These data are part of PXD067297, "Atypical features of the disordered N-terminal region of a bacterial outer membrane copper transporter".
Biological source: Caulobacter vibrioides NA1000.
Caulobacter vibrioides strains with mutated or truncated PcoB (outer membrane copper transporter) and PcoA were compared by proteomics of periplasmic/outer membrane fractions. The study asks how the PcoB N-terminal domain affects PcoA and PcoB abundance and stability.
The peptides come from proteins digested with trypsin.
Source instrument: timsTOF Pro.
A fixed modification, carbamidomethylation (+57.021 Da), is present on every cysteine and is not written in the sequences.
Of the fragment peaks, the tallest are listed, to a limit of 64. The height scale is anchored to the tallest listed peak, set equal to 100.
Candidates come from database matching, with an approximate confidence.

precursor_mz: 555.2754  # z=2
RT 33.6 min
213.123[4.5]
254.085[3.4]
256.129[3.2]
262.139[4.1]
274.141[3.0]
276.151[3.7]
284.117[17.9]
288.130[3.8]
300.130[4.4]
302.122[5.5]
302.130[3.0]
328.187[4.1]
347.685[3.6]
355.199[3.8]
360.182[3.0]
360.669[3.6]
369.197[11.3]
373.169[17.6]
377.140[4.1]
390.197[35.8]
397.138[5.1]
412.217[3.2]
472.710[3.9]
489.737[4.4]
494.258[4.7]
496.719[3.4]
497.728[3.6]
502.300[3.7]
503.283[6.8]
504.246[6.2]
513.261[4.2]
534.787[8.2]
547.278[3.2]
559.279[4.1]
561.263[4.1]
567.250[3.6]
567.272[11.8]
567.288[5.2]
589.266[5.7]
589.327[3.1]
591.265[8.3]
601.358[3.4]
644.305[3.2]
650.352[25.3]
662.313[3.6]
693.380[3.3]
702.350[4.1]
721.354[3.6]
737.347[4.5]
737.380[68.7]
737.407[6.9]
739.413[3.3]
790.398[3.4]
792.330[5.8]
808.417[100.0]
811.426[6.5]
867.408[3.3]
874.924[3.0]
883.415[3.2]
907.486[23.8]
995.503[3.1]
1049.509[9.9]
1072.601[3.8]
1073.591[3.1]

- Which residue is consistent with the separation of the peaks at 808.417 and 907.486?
  Gap 99.069: valine (V), residue mass 99.068.

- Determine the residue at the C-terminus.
  K, lysine.

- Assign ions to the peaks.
  262.139 (y2), 390.197 (y3), 503.283 (y4), 650.352 (y5), 737.380 (y6), 369.197 (y6^2), 808.417 (y7), 907.486 (y8), 302.130 (b3), 373.169 (b4), 790.398 (y7-18), 589.266 (b6-18), 702.350 (b7-18), 274.141 (a3), 504.246 (internal FLQD)

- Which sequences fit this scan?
  1. DSVASFLQDK: 0.99

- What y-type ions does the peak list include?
  y2, y3, y4, y5, y6, y7 and y8.

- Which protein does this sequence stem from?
  Acyl-CoA dehydrogenase, short-chain specific (CCNA_01369, A0A0H3C7X5), residues 14 to 23.

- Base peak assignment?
  The peak at m/z 808.417 is the ion y7, which here means the last 7 residues (ASFLQDK), charge 1+.